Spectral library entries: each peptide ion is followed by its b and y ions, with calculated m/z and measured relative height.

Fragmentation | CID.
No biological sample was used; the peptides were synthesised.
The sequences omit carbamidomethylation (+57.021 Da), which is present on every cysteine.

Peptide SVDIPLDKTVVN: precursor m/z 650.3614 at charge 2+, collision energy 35
187.108: 2 <b2>; 232.129: 12 <y2>; 302.135: 35 <b3>;
331.198: 1 <y3>; 394.729: 1 <y7++>; 415.219: 28 <b4>;
432.245: 1 <y4>; 434.742: 1 <b8++>; 443.256: 7 <y8++>;
485.266: 2 <b9++>; 499.798: 4 <y9++>; 512.271: 2 <b5>;
534.800: 16 <b10++>; 557.311: 2 <y10++>; 560.340: 2 <y5>;
584.335: 39 <b11++>; 625.356: 1 <b6>; 675.367: 2 <y6>;
740.383: 2 <b7>; 788.451: 2 <y7>; 868.477: 5 <b8>;
885.504: 100 <y8>; 969.525: 3 <b9>; 998.588: 2 <y9>;
1068.594: 43 <b10>; 1113.615: 5 <y10>; 1167.662: 21 <b11>

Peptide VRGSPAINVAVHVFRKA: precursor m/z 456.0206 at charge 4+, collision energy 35
157.103: 1 <b3++>; 174.445: 1 <y4+++>; 200.619: 1 <b4++>;
207.467: 1 <y5+++>; 218.150: 1 <y2>; 249.145: 6 <b5++>;
253.154: 1 <y6+++>; 256.177: 1 <b2>; 261.163: 1 <y4++>;
284.664: 10 <b6++>; 286.177: 1 <y7+++>; 309.856: 1 <y8+++>;
310.698: 1 <y5++>; 313.198: 1 <b3>; 341.206: 17 <b7++>;
374.251: 1 <y3>; 379.227: 4 <y6++>; 380.893: 12 <y10+++>;
398.227: 8 <b8++>; 400.230: 3 <b4>; 401.232: 1 <b12+++>;
418.587: 20 <y11+++>; 428.761: 5 <y7++>; 434.254: 4 <b13+++>;
442.266: 1 <y12+++>; 447.761: 14 <b9++>; 464.280: 16 <y8++>;
474.617: 2 <y13+++>; 483.277: 1 <b14+++>; 483.280: 1 <b10++>;
497.283: 1 <b5>; 513.814: 14 <y9++>; 521.319: 2 <y4>;
522.635: 1 <y15+++>; 532.814: 1 <b11++>; 535.311: 1 <b15+++>;
568.320: 35 <b6>; 570.835: 100 <y10++>; 574.669: 1 <y16+++>;
578.009: 4 <b16+++>; 601.344: 1 <b12++>; 620.388: 4 <y5>;
627.378: 20 <y11++>; 650.878: 1 <b13++>; 662.896: 1 <y12++>;
681.404: 5 <b7>; 711.422: 1 <y13++>; 724.412: 1 <b14++>;
757.447: 1 <y6>; 783.449: 1 <y15++>; 795.447: 3 <b8>;
802.463: 1 <b15++>; 856.515: 1 <y7>; 927.552: 1 <y8>

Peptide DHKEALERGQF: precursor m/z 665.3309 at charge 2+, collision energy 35
253.093: 10 <b2>; 294.145: 1 <y2>; 318.659: 1 <y5++>;
351.166: 1 <y3>; 381.188: 2 <b3>; 410.719: 1 <y7++>;
412.201: 1 <b7++>; 475.241: 1 <y8++>; 490.251: 1 <b8++>;
507.267: 5 <y4>; 510.231: 4 <b4>; 518.762: 1 <b9++>;
539.288: 10 <y9++>; 581.268: 3 <b5>; 582.791: 15 <b10++>;
607.817: 100 <y10++>; 636.310: 8 <y5>; 694.352: 2 <b6>;
749.394: 6 <y6>; 820.431: 11 <y7>; 823.394: 5 <b7>;
949.474: 22 <y8>; 979.496: 2 <b8>; 1036.517: 2 <b9>;
1077.569: 13 <y9>; 1164.576: 1 <b10>

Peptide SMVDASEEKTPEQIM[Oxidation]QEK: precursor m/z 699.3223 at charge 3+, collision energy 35
219.080: 5 <b2>; 276.128: 1 <y4++>; 276.155: 1 <y2>;
318.148: 4 <b3>; 396.700: 1 <y6++>; 404.214: 1 <y3>;
433.175: 3 <b4>; 461.221: 1 <y7++>; 489.216: 1 <b9++>;
504.212: 6 <b5>; 509.747: 23 <y8++>; 539.740: 3 <b10++>;
551.249: 7 <y4>; 560.271: 5 <y9++>; 588.266: 2 <b11++>;
591.244: 4 <b6>; 624.319: 8 <y10++>; 652.787: 3 <b12++>;
664.333: 9 <y5>; 688.840: 12 <y11++>; 716.817: 3 <b13++>;
720.287: 2 <b7>; 753.361: 17 <y12++>; 773.359: 4 <b14++>;
792.392: 5 <y6>; 796.877: 41 <y13++>; 832.396: 24 <y14++>;
846.876: 2 <b15++>; 849.329: 3 <b8>; 889.909: 70 <y15++>;
921.435: 2 <y7>; 939.443: 100 <y16++>; 975.427: 5 <b17++>;
977.424: 3 <b9>; 1004.964: 1 <y17++>; 1018.487: 7 <y8>;
1078.472: 11 <b10>; 1119.535: 1 <y9>; 1247.630: 1 <y10>;
1304.568: 1 <b12>; 1663.784: 1 <y14>

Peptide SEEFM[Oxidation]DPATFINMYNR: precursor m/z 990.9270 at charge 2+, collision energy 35
289.162: 2 <y2>; 346.124: 4 <b3>; 452.225: 24 <y3>;
493.193: 9 <b4>; 565.277: 6 <y9++>; 583.266: 20 <y4>;
613.803: 1 <y10++>; 640.228: 8 <b5>; 671.316: 2 <y11++>;
697.309: 77 <y5>; 744.834: 3 <y12++>; 755.255: 42 <b6>;
810.393: 49 <y6>; 818.368: 14 <y13++>; 852.308: 1 <b7>;
882.890: 17 <y14++>; 923.345: 19 <b8>; 947.411: 4 <y15++>;
957.461: 54 <y7>; 1024.393: 24 <b9>; 1058.509: 36 <y8>;
1129.546: 6 <y9>; 1171.461: 17 <b10>; 1226.599: 100 <y10>;
1284.545: 33 <b11>; 1341.626: 35 <y11>; 1398.588: 9 <b12>;
1488.661: 12 <y12>; 1529.629: 15 <b13>; 1635.729: 2 <y13>;
1692.692: 6 <b14>; 1764.772: 1 <y14>; 1806.735: 4 <b15>

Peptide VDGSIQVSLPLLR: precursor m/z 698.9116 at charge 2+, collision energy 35
215.103: 2 <b2>; 272.124: 2 <b3>; 288.203: 2 <y2>;
359.156: 3 <b4>; 399.266: 2 <y7++>; 401.287: 3 <y3>;
463.295: 2 <y8++>; 472.240: 10 <b5>; 498.340: 100 <y4>;
519.837: 3 <y9++>; 563.353: 2 <y10++>; 591.864: 5 <y11++>;
600.299: 19 <b6>; 611.424: 27 <y5>; 649.377: 4 <y12++>;
698.456: 1 <y6>; 786.399: 7 <b8>; 797.524: 52 <y7>;
899.483: 28 <b9>; 925.583: 81 <y8>; 996.536: 1 <b10>;
1038.667: 12 <y9>; 1109.620: 2 <b11>; 1125.699: 2 <y10>;
1182.720: 3 <y11>; 1222.704: 5 <b12>; 1297.747: 1 <y12>

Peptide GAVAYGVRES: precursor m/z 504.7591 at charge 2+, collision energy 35
228.134: 20 <b3>; 235.092: 6 <y2>; 274.145: 1 <y5++>;
299.171: 25 <b4>; 355.677: 2 <y6++>; 387.716: 7 <b8++>;
391.194: 37 <y3>; 391.196: 37 <y7++>; 440.730: 24 <y8++>;
452.238: 28 <b9++>; 462.235: 58 <b5>; 476.248: 1 <y9++>;
490.262: 15 <y4>; 519.256: 10 <b6>; 547.283: 100 <y5>;
618.325: 26 <b7>; 710.347: 72 <y6>; 774.426: 28 <b8>;
781.384: 36 <y7>; 880.452: 3 <y8>; 903.468: 9 <b9>

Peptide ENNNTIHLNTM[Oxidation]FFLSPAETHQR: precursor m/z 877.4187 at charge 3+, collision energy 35
271.146: 1 <y4++>; 303.178: 4 <y2>; 358.136: 2 <b3>;
371.186: 3 <y6++>; 412.188: 2 <b7++>; 419.712: 14 <y7++>;
440.236: 5 <y3>; 463.228: 12 <y8++>; 472.179: 4 <b4>;
519.770: 8 <y9++>; 541.284: 12 <y4>; 573.226: 2 <b5>;
576.276: 3 <b10++>; 593.304: 6 <y10++>; 649.793: 8 <b11++>;
670.327: 10 <y5>; 686.310: 4 <b6>; 723.328: 13 <b12++>;
740.356: 8 <y12++>; 741.364: 13 <y6>; 790.880: 12 <y13++>;
796.862: 27 <b13++>; 823.369: 9 <b7>; 838.417: 100 <y7>;
847.901: 16 <y14++>; 853.404: 17 <b14++>; 904.443: 5 <y15++>;
925.449: 70 <y8>; 936.453: 9 <b8>; 945.446: 3 <b16++>;
972.973: 21 <y16++>; 980.965: 2 <b17++>; 1029.515: 10 <y17++>;
1038.533: 29 <y9>; 1045.486: 8 <b18++>; 1050.496: 8 <b9>;
1151.544: 3 <b10>; 1164.539: 6 <b20++>; 1185.601: 14 <y10>;
1228.569: 11 <b21++>; 1251.103: 1 <y21++>; 1298.579: 4 <b11>;
1332.670: 6 <y11>; 1445.648: 2 <b12>; 1479.705: 1 <y12>;
1580.753: 1 <y13>; 1592.716: 2 <b13>; 1705.800: 5 <b14>;
1792.832: 3 <b15>

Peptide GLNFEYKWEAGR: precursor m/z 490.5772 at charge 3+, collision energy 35
152.092: 1 <y3++>; 171.113: 6 <b2>; 175.119: 1 <y1>;
216.614: 1 <y4++>; 232.140: 2 <y2>; 285.156: 4 <b3>;
303.178: 11 <y3>; 309.653: 3 <y5++>; 373.701: 4 <y6++>;
426.716: 3 <b7++>; 432.220: 11 <y4>; 432.224: 11 <b4>;
455.233: 9 <y7++>; 519.754: 14 <y8++>; 519.756: 14 <b8++>;
561.267: 3 <b5>; 584.277: 8 <b9++>; 593.288: 17 <y9++>;
618.299: 6 <y5>; 619.796: 3 <b10++>; 648.306: 1 <b11++>;
650.309: 100 <y10++>; 724.330: 2 <b6>; 746.394: 1 <y6>;
852.425: 1 <b7>; 909.458: 1 <y7>; 1038.500: 1 <y8>;
1038.504: 1 <b8>; 1167.547: 1 <b9>

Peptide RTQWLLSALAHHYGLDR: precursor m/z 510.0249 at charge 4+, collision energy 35
175.119: 3 <y1>; 193.611: 1 <b3++>; 202.119: 1 <y3++>;
254.129: 1 <y6+++>; 258.156: 2 <b2>; 286.651: 13 <b4++>;
290.146: 1 <y2>; 312.161: 3 <y5++>; 323.495: 3 <y8+++>;
343.193: 30 <b5++>; 361.189: 5 <y9+++>; 380.690: 4 <y6++>;
386.215: 16 <b3>; 399.735: 12 <b6++>; 403.230: 6 <y3>;
413.879: 41 <y11+++>; 426.575: 1 <b11+++>; 443.251: 11 <b7++>;
449.220: 14 <y7++>; 460.251: 6 <y4>; 478.769: 5 <b8++>;
484.738: 21 <y8++>; 489.269: 7 <y13+++>; 526.616: 2 <b13+++>;
535.311: 5 <b9++>; 541.281: 28 <y9++>; 545.623: 1 <b14+++>;
551.295: 4 <y14+++>; 570.830: 1 <b10++>; 572.294: 49 <b4>;
576.799: 29 <y10++>; 583.318: 1 <b15+++>; 593.981: 1 <y15+++>;
620.315: 100 <y11++>; 623.315: 5 <y5>; 627.664: 1 <y16+++>;
639.359: 1 <b11++>; 676.857: 78 <y12++>; 685.378: 50 <b5>;
707.889: 6 <b12++>; 733.399: 11 <y13++>; 760.374: 5 <y6>;
789.420: 1 <b13++>; 798.462: 11 <b6>; 826.439: 2 <y14++>;
874.473: 1 <b15++>; 885.494: 1 <b7>; 890.468: 1 <y15++>;
897.433: 1 <y7>; 931.987: 1 <b16++>; 940.992: 1 <y16++>;
956.531: 3 <b8>; 968.470: 1 <y8>; 1069.615: 1 <b9>;
1081.554: 1 <y9>; 1140.652: 1 <b10>

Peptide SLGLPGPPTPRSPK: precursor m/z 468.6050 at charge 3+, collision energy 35
147.113: 1 <y1>; 201.123: 9 <b2>; 244.153: 1 <y4++>;
244.166: 1 <y2>; 258.145: 6 <b3>; 343.203: 11 <y6++>;
371.229: 17 <b4>; 391.730: 1 <y7++>; 440.256: 2 <y8++>;
487.299: 1 <y4>; 517.293: 58 <y10++>; 525.303: 1 <b6>;
537.309: 1 <b11++>; 573.835: 2 <y11++>; 584.352: 1 <y5>;
602.346: 100 <y12++>; 622.356: 1 <b7>; 629.351: 1 <b13++>;
685.399: 1 <y6>; 719.409: 1 <b8>; 782.452: 1 <y7>;
820.456: 1 <b9>; 879.505: 1 <y8>

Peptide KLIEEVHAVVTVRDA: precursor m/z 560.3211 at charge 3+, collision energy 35
178.139: 1 <b3++>; 181.095: 1 <y3++>; 205.082: 1 <y2>;
242.186: 2 <b2>; 281.153: 1 <y5++>; 307.181: 1 <b5++>;
330.687: 1 <y6++>; 355.270: 2 <b3>; 361.183: 3 <y3>;
380.222: 1 <y7++>; 425.245: 48 <b7++>; 460.764: 47 <b8++>;
484.270: 19 <y9++>; 484.313: 19 <b4>; 510.298: 39 <b9++>;
533.804: 26 <y10++>; 561.299: 1 <y5>; 598.325: 6 <y11++>;
610.356: 4 <b11++>; 613.356: 11 <b5>; 659.890: 2 <b12++>;
660.367: 57 <y6>; 662.846: 10 <y12++>; 712.424: 13 <b6>;
719.388: 76 <y13++>; 737.941: 4 <b13++>; 759.436: 34 <y7>;
775.930: 100 <y14++>; 795.454: 4 <b14++>; 830.473: 28 <y8>;
849.483: 5 <b7>; 920.520: 3 <b8>; 967.532: 5 <y9>;
1019.588: 1 <b9>; 1066.600: 1 <y10>; 1118.657: 1 <b10>;
1195.643: 1 <y11>; 1324.686: 1 <y12>

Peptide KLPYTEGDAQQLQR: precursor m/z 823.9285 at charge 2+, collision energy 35
242.186: 1 <b2>; 303.178: 2 <y2>; 339.239: 1 <b3>;
395.211: 1 <b7++>; 416.262: 3 <y3>; 458.236: 1 <y8++>;
488.243: 1 <b9++>; 502.302: 1 <b4>; 522.757: 1 <y9++>;
544.320: 5 <y4>; 552.272: 1 <b10++>; 573.281: 2 <y10++>;
603.350: 1 <b5>; 616.301: 1 <b11++>; 654.813: 1 <y11++>;
672.379: 6 <y5>; 703.339: 100 <y12++>; 732.393: 2 <b6>;
736.873: 1 <b13++>; 743.416: 21 <y6>; 759.881: 29 <y13++>;
789.414: 2 <b7>; 858.443: 5 <y7>; 904.441: 9 <b8>;
915.464: 20 <y8>; 975.478: 2 <b9>; 1044.507: 11 <y9>;
1103.537: 3 <b10>; 1145.555: 20 <y10>; 1231.595: 3 <b11>;
1308.618: 3 <y11>; 1344.679: 1 <b12>; 1405.671: 19 <y12>;
1472.738: 2 <b13>; 1518.755: 1 <y13>

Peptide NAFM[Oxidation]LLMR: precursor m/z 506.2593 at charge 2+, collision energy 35
175.119: 9 <y1>; 186.087: 15 <b2>; 306.159: 34 <y2>;
333.156: 21 <b3>; 340.185: 1 <y5++>; 413.719: 50 <y6++>;
419.243: 20 <y3>; 449.238: 17 <y7++>; 480.191: 16 <b4>;
532.328: 26 <y4>; 593.275: 9 <b5>; 679.363: 49 <y5>;
706.359: 19 <b6>; 826.431: 100 <y6>; 837.400: 10 <b7>;
897.469: 2 <y7>